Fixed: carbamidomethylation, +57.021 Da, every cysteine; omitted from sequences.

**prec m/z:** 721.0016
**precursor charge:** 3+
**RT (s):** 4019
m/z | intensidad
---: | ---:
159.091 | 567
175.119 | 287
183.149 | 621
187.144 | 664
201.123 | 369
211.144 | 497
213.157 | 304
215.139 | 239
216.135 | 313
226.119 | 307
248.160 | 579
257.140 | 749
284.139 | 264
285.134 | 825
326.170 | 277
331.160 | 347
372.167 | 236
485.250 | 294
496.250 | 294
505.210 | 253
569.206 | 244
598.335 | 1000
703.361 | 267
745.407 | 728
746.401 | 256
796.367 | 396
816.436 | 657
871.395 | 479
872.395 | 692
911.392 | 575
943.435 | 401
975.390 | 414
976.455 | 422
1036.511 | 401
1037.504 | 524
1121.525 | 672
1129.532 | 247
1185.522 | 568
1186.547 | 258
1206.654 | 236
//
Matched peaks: [(257.140, "a2+"), (285.134, "b2+"), (326.170, "internal PID"), (372.167, "b3+"), (485.250, "b4+"), (505.210, "y4-CH4SO+"), (569.206, "y4+"), (598.335, "b5+"), (745.407, "b6+"), (796.367, "y6-CH4SO+"), (816.436, "b7+"), (911.392, "y7-CH4SO+"), (975.390, "y7+"), (1121.525, "y9-CH4SO+"), (1185.522, "y9+")]
Peptide call: HFSLLFACPIDYKM[Oxidation]CDK
Chance of being right: 99%
Molecular formula: C97H145N23O27S3 | Mass error: -0.6 ppm | Matched intensity: 45% | Bond coverage: 9 of 16 | Precursor neutral mass: 2159.983 Da | Order taken from the database: H1-F2, P9-I10, D11-K13, M14-K17

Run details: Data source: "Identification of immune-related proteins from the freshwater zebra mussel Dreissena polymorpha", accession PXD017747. Organism(s): Dreissena polymorpha. The proteins underwent trypsin digestion. Which instrument? Q Exactive HF.